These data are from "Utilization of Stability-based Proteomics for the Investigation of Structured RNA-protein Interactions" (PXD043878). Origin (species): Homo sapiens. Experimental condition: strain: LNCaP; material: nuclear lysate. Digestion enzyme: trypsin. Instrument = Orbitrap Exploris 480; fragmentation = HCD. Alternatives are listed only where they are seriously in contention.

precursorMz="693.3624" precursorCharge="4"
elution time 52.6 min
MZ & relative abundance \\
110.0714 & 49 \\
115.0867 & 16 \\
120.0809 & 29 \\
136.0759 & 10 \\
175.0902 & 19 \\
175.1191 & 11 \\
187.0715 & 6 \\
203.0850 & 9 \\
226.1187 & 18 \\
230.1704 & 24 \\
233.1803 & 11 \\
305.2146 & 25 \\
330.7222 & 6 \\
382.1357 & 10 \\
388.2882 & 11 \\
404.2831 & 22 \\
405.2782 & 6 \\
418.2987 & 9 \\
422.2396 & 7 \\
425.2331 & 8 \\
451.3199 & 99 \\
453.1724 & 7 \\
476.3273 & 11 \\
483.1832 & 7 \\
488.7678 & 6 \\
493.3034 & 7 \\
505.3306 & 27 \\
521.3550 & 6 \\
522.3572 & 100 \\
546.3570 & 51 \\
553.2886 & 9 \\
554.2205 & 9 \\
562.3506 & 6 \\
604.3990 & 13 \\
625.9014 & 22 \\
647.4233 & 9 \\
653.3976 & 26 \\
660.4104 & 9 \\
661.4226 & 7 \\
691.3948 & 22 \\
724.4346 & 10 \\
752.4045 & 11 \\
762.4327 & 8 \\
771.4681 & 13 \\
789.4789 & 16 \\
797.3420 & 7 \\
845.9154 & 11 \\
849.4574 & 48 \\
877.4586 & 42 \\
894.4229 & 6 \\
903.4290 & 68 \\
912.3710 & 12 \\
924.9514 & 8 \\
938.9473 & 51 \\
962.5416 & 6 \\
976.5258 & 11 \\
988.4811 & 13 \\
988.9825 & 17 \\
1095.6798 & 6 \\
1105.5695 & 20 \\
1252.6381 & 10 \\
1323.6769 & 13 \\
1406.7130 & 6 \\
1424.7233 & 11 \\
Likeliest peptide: (+304.21)-VTGEADVEFATHEDAVAAMAK(+304.21) 99%
Modifications: a TMTpro tag on the N-terminus and a TMTpro tag on K21
Monoisotopic mass: 2769.4140 Da
Mass error: +2.3 ppm
Explained intensity: 64%
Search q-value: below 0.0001
Species: Homo sapiens
Neutral mass: 2769.420 Da
Explained peaks:
| m/z | ion |
|---|---|
| 110.0714 | imm(H) |
| 120.0809 | imm(F) |
| 175.0902 | int(AM-CO) |
| 187.0715 | int(GE) |
| 203.0850 | int(AM) |
| 305.2146 | tag ion |
| 382.1357 | int(HED) |
| 404.2831 | b(1) |
| 451.3199 | y(1) |
| 453.1724 | int(HEDA) |
| 483.1832 | int(THED) |
| 505.3306 | b(2) |
| 522.3572 | y(2) |
| 562.3506 | b(3) |
| 653.3976 | y(3) |
| 691.3948 | b(4) |
| 724.4346 | y(4) |
| 762.4327 | b(5) |
| 845.9154 | b(13)²⁺ |
| 877.4586 | b(6) |
| 894.4229 | b(14)-H2O²⁺ |
| 903.4290 | b(14)²⁺ |
| 938.9473 | b(15)²⁺ |
| 976.5258 | b(7) |
| 988.4811 | b(16)²⁺ |
| 988.9825 | b(16)²⁺+i |
| 1105.5695 | b(8) |
| 1252.6381 | b(9) |
| 1323.6769 | b(10) |
| 1406.7130 | b(11)-H2O |
| 1424.7233 | b(11) |